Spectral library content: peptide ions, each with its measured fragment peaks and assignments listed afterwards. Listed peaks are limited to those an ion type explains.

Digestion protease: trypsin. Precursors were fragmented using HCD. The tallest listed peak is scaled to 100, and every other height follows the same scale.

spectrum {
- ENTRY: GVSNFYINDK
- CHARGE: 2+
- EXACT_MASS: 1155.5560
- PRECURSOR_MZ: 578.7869
# mz|Int.|Annotation
129.103|100|a2
130.087|10|y1-17
136.076|70|immonium Y
147.113|23|y1
157.097|13|b2
174.088|3|internal-SN-28
202.083|13|internal-SN
216.135|3|a3
226.120|5|b3-18
230.078|4|internal-ND
244.128|4|b3
249.160|11|internal-YI-28
277.156|5|internal-YI
283.144|7|internal-FY-28
311.138|3|internal-FY
341.143|3|b4-17
343.161|4|internal-IND
349.152|7|internal-SNF
359.158|4|y3-17
376.185|17|y3
425.185|3|internal-NFY
489.269|13|y4
512.218|3|internal-SNFY
652.331|16|y5
799.403|11|y6
913.456|5|y7
983.451|3|y8-17
1000.475|14|y8
}
Certainty: 0.99

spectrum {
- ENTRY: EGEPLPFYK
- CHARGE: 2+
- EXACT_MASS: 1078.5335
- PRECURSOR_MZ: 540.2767
# mz|Int.|Annotation
120.082|25|immonium F
129.102|31|y1-18
136.076|34|immonium Y
147.112|35|y1
159.077|17|a2
169.062|39|b2-18
187.072|20|b2
310.178|21|y2
395.158|17|b4-18
408.191|20|internal-PFY
554.299|100|y4
764.437|36|y6
}
Certainty: 0.99

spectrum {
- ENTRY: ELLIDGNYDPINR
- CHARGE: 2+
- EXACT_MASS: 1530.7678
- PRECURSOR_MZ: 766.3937
# mz|Int.|Annotation
175.119|50|y1
215.139|55|a2
225.124|13|b2-18
243.135|88|b2
338.206|13|b3-18
356.220|39|b3
499.300|100|y4
757.396|19|prec-18^2+
777.393|17|y6
948.455|60|y8
1063.483|90|y9
1176.564|44|y10
}
Certainty: 0.99

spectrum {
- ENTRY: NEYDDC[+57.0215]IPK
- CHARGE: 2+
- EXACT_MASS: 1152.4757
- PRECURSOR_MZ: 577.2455
# mz|Int.|Annotation
129.103|56|y1-18
130.087|20|y1-17
133.043|7|immonium C(cam)
136.076|57|immonium Y
147.113|36|y1
216.098|51|a2
226.083|24|b2-18
226.156|13|y2-18
227.066|16|b2-17
244.093|33|b2
244.166|100|y2
276.063|8|internal-DC[+57.0215]
407.154|8|b3
554.157|10|internal-YDDC[+57.0215]
747.335|36|y6
910.402|31|y7
}
Certainty: 0.99